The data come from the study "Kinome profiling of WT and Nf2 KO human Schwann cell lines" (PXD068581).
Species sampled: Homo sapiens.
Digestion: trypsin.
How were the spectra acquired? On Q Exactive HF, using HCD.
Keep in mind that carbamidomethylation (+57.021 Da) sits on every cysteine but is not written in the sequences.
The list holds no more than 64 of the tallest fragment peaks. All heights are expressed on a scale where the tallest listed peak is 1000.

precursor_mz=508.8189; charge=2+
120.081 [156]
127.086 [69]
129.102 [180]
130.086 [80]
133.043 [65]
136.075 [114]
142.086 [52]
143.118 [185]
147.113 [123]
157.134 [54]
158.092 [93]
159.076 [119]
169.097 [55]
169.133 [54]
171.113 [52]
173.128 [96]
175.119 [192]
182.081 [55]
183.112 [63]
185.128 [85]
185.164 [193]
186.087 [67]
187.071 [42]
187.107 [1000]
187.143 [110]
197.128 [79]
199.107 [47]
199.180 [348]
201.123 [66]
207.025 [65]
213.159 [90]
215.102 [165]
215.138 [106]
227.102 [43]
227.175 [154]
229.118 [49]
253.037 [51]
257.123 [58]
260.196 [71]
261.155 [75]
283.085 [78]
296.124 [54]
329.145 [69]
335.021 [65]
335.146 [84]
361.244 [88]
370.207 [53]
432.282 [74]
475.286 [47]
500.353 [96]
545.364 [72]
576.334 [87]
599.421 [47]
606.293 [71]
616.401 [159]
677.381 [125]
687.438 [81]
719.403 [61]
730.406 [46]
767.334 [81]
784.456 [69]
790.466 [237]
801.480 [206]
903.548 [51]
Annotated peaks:
129.102,y1-18
130.086,y1-17
147.113,y1
199.180,a2
227.175,b2
260.196,y2
361.244,y3
475.286,y5
576.334,y6
677.381,y7
790.466,y8
903.548,y9
Call: LLLTTGGTLK [99%]
Elemental formula: C46H85N11O14
Precursor mass error: -4.4 ppm
Matched intensity: 23%
Bond coverage: 8 of 9
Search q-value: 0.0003
Source protein: Serine/threonine-protein kinase STK11 (STK11, Q15831)
Precursor neutral mass: 1015.623 Da
Order not fixed by the main ion series: none